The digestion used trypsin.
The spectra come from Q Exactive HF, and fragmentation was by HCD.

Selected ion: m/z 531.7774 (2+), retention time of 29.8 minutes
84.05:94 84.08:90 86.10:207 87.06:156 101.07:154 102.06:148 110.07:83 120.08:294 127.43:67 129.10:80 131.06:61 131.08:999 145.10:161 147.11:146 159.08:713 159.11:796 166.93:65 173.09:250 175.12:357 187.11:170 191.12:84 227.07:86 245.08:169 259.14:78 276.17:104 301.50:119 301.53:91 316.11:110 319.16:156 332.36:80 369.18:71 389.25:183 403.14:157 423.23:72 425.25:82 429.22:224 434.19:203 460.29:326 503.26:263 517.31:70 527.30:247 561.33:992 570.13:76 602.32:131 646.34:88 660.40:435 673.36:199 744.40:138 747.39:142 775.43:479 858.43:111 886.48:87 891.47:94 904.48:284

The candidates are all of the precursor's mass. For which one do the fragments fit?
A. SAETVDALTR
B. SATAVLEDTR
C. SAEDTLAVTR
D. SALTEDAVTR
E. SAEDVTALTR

The answer is E, SAEDVTALTR. The b and y ion matches total 7 for A, 4 for B, 7 for C, 4 for D and 10 for E.

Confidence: 99%
Peaks accounted for: 84.05 is E-H2O immonium, 86.10 is L/I immonium, 102.06 is E immonium, 131.08 is a_2, 145.10 is int. TA-CO, 159.08 is b_2, 173.09 is int. TA, 175.12 is y_1, 227.07 is int. ED-H2O, 245.08 is int. ED, 259.14 is y_2-NH3, 276.17 is y_2, 316.11 is int. AED, 389.25 is y_3, 403.14 is b_4, 460.29 is y_4, 561.33 is y_5, 660.40 is y_6, 775.43 is y_7, 904.48 is y_8